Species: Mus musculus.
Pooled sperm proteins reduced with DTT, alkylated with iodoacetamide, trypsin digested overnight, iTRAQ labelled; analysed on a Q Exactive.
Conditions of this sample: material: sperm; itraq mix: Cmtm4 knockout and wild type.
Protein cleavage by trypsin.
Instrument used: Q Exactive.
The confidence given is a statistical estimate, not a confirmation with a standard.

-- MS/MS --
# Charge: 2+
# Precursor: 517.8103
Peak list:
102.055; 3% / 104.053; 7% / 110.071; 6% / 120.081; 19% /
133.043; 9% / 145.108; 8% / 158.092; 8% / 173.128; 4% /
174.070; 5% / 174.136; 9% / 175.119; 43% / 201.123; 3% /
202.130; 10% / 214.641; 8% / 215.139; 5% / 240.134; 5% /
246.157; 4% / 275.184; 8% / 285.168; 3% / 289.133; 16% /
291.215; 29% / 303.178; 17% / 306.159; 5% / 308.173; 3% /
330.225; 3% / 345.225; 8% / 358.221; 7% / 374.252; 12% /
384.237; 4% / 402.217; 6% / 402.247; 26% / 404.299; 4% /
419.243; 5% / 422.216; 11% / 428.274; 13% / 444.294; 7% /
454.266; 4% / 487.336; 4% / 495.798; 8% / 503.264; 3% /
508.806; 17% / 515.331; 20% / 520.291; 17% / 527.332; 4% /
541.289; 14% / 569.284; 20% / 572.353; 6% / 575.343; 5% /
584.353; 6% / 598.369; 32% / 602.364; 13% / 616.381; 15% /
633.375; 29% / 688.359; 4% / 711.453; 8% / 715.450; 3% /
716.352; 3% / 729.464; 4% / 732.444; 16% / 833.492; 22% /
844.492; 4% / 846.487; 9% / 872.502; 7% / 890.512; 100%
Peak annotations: 175.119 y1+ +R | 306.159 y2+ +M | 419.243 y3+ +L | 520.291 y4+ +T | 633.375 y5+ +L | 732.444 y6+ +V | 833.492 y7+ +T | 202.130 b1+ +[iTRAQ4plex]-G | 303.178 b2+ +T | 402.247 b3+ +V | 515.331 b4+ +L | 616.381 b5+ +T | 729.464 b6+ +L | 158.092 y1-NH3+ | 289.133 y2-NH3+ | 402.217 y3-NH3+ | 503.264 y4-NH3+ | 285.168 b2-H2O+ | 384.237 b3-H2O+ | 598.369 b5-H2O+ | 711.453 b6-H2O+ | 174.136 a1+ | 275.184 a2+ | 374.252 a3+ | 487.336 a4+ | 508.806 p-H2O++ | 173.128 int. TV-CO | 201.123 int. TV | 215.139 int. LT | 104.053 imm. M | 145.108 cleaved tag
Likeliest peptide: [iTRAQ4plex]-GTVLTLMR (prob. 0.99)
Modified residues: an iTRAQ 4-plex tag on the N-terminus
Chemical formula: C42[13C]3H83N12[15N]O12S
Intensity explained: 52%
Cleavages seen: 7 of 7
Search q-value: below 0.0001
Protein: Mitochondrial carnitine/acylcarnitine carrier protein (Slc25a20, Q9Z2Z6)
Residues: 171-178
Species: Mus musculus
Observed mass: 1033.606 Da
Order taken from the database: none